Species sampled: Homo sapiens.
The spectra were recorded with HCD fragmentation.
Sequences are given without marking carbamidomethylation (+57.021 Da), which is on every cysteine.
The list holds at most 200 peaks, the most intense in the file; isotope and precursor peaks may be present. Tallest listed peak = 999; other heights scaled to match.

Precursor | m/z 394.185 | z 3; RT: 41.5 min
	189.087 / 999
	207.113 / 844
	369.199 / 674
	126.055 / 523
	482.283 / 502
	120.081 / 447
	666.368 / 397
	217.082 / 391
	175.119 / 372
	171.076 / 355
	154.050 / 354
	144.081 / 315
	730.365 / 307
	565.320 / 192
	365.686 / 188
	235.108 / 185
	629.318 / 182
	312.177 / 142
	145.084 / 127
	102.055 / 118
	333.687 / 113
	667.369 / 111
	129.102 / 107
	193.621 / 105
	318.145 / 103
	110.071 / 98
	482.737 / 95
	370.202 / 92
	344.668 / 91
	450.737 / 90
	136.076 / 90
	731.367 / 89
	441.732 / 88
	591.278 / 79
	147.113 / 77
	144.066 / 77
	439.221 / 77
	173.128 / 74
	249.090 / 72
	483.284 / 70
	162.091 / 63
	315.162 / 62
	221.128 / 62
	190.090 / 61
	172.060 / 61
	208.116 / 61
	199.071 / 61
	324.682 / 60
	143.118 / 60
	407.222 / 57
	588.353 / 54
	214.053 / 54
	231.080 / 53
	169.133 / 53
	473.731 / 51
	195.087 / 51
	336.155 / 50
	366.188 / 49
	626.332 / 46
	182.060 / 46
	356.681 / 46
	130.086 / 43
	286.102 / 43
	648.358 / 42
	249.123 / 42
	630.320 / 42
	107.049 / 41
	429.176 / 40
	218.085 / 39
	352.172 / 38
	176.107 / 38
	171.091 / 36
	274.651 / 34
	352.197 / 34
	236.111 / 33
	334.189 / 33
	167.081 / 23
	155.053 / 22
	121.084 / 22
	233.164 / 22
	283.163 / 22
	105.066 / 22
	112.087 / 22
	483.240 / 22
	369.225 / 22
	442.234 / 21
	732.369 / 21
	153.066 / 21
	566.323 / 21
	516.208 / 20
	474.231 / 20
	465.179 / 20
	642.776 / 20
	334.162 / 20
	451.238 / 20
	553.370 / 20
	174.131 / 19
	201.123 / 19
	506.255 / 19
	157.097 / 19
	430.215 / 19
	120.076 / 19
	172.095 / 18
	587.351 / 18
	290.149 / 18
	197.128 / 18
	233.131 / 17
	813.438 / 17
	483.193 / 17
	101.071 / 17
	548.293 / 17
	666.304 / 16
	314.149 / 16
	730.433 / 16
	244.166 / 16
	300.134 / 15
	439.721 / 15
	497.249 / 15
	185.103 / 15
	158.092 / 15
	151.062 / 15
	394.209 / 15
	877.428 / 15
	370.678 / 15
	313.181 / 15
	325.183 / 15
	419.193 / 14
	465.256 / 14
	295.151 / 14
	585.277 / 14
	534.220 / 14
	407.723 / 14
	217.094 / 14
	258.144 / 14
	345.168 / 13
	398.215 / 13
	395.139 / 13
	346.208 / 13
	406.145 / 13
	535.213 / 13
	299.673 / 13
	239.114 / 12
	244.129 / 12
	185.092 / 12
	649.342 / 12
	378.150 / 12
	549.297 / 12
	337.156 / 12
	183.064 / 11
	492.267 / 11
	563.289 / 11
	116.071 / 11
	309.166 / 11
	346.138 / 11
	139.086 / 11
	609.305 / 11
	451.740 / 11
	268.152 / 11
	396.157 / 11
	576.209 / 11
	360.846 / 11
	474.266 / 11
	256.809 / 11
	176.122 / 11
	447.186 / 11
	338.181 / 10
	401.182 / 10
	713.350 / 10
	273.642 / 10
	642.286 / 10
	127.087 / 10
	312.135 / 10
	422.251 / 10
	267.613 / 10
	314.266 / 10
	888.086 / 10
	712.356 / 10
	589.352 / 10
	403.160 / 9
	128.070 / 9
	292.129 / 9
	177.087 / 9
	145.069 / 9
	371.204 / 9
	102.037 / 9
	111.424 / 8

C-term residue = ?
R (arginine).

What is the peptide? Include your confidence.
SESFTM(+15.99)IGHR - almost certain

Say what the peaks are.
102.06 [Imm-E], 110.07 [Imm-H], 112.09 [Imm-R-NH3], 120.08 [Imm-F], 121.08 [Imm-F isotope], 158.09 [y1-NH3], 175.12 [y1], 176.12 [y1 isotope], 185.10 [y3²⁺], 189.09 [a2], 190.09 [a2 isotope], 195.09 [GH internal], 199.07 [b2-H2O], 207.11 [SF-CO internal], 208.12 [SF-CO internal isotope], 217.08 [b2], 218.09 [b2 isotope], 221.13 [FT-CO internal], 231.08 [TM(+15.99)-H2O internal], 233.13 [y4-NH3²⁺], 235.11 [SF internal], 236.11 [SF internal isotope], 249.09 [TM(+15.99) internal], 249.12 [FT internal], 283.16 [y5-CH4SO²⁺], 286.10 [b3-H2O], 295.15 [y2-NH3], 312.18 [y2], 313.18 [y2 isotope], 315.16 [y5²⁺], 318.15 [M(+15.99)IG internal], 333.69 [y6-CH4SO²⁺], 334.19 [y6-CH4SO²⁺ isotope], 336.16 [SFT internal], 337.16 [SFT internal isotope], 352.17 [y3-NH3], 356.68 [y6-H2O²⁺], 365.69 [y6²⁺], 366.19 [y6²⁺ isotope], 369.20 [y3], 370.20 [y3 isotope], 371.20 [y3 2nd isotope], 378.15 [FTM(+15.99)-H2O internal], 396.16 [FTM(+15.99) internal], 407.22 [y7-CH4SO²⁺], 407.72 [y7-CH4SO²⁺ isotope], 419.19 [TM(+15.99)IG internal], 430.22 [y7-H2O²⁺], 439.22 [y7²⁺], 439.72 [y7²⁺ isotope], 450.74 [y8-CH4SO²⁺], 451.24 [y8-CH4SO²⁺ isotope], 451.74 [y8-CH4SO²⁺ 2nd isotope], 465.26 [y4-NH3], 473.73 [y8-H2O²⁺], 474.23 [y8-H2O²⁺ isotope], 482.28 [y4], 482.74 [y8²⁺], 483.19 [SFTM(+15.99) internal], 483.24 [y8²⁺ isotope], 534.22 [b5-H2O], 565.32 [y5-CH4SO], 566.32 [y5-CH4SO isotope], 629.32 [y5], 630.32 [y5 isotope], 666.37 [y6-CH4SO], 667.37 [y6-CH4SO isotope], 712.36 [y6-H2O], 730.37 [y6], 731.37 [y6 isotope], 732.37 [y6 2nd isotope], 813.44 [y7-CH4SO], 877.43 [y7]

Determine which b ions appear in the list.
b2.

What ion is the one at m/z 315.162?
m/z 315.162: y5²⁺, the last 5 residues (MIGHR), charge 2+.

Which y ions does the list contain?
y1, y2, y3, y4, y5, y6, y7 and y8.